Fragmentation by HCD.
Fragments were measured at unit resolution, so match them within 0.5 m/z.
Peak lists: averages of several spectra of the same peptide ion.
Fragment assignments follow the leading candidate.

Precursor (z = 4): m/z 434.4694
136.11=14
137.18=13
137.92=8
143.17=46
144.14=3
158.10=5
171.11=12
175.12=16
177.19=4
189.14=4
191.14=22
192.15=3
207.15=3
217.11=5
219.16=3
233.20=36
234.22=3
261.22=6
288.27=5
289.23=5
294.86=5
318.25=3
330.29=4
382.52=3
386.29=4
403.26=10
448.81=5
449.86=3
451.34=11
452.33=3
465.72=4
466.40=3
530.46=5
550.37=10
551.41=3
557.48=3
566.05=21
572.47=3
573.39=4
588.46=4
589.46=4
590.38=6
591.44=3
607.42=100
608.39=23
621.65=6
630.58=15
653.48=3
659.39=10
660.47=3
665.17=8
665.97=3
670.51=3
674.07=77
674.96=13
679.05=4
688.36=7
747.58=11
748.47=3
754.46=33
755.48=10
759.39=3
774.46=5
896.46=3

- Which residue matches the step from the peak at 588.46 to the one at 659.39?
  Difference 70.93, in line with alanine (A) (residue mass 71.04).

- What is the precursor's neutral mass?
  1733.848 Da, calculated as (m/z − 1.00728) × 4.

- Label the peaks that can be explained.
  175.12: y1, 288.27: y2, 451.34: y3, 588.46: y4, 659.39: y5, 465.72: y7^2+, 566.05: y9^2+, 630.58: y10^2+, 674.07: y11^2+, 747.58: y12^2+, 171.11: b2, 403.26: b8^2+, 143.17: a2, 136.11: Y immonium, 452.33: y3 M+1, 660.47: y5 M+1

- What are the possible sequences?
  GLAFSEAERDAHYLR, high

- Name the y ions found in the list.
  y1, y2, y3, y4, y5, y7, y9, y10, y11 and y12.

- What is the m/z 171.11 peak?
  m/z 171.11, ion b2, the first 2 residues (GL), charge 1+.